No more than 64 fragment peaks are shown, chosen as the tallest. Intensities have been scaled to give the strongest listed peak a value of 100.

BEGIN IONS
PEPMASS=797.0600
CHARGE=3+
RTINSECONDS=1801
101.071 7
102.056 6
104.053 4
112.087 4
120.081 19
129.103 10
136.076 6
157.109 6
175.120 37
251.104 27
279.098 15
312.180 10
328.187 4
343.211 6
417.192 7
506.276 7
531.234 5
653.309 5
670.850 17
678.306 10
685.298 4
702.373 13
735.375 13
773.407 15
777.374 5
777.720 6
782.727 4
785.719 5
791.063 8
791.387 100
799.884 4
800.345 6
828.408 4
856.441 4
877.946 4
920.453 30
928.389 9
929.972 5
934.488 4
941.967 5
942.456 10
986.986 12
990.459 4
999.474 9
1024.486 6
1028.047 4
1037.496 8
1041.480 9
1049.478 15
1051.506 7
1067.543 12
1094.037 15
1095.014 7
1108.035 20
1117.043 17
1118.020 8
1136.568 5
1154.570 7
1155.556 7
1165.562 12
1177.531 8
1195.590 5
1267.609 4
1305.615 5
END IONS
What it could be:
1) RMENFIEEQQFFAGRYPAR	very high, 99%
Elemental formula: C107H157N31O30S
Calculated mass: 2388.1433 Da
Mass error: +6.2 ppm
Cleavages seen: 13 of 18
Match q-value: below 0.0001
Organism: Nitratidesulfovibrio vulgaris
Identified fragments: 101.071 = imm. Q, 102.056 = imm. E, 104.053 = imm. M, 112.087 = imm. R-NH3, 120.081 = imm. F, 136.076 = imm. Y, 157.109 = y_1-H2O, 175.120 = y_1, 343.211 = y_3, 417.192 = b_3, 506.276 = y_4, 531.234 = b_4, 653.309 = b_10++, 670.850 = y_11++, 678.306 = b_5, 702.373 = y_6-NH3, 735.375 = y_12++, 773.407 = y_7-NH3, 791.063 = parent-H2O+++, 791.387 = b_6, 799.884 = y_13++, 856.441 = y_14++, 920.453 = b_7, 929.972 = y_15++, 942.456 = b_15++, 986.986 = y_16++, 1049.478 = b_8, 1051.506 = y_17++, 1067.543 = y_9-NH3, 1108.035 = b_18++, 1117.043 = y_18++, 1177.531 = b_9, 1195.590 = y_10-NH3, 1305.615 = b_10

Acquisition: The study's record names Nitratidesulfovibrio vulgaris str. Hildenborough and Methanococcus maripaludis S2. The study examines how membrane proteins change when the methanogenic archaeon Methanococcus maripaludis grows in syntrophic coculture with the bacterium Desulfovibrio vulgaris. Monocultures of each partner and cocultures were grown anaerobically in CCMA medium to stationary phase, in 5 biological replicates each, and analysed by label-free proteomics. Conditions of this sample: material: whole cells; medium: CCMA medium, anaerobic, 37 °C; time: stationary phase. The proteins had been digested by trypsin. Acquisition details: instrument Orbitrap Exploris 480, fragmentation HCD.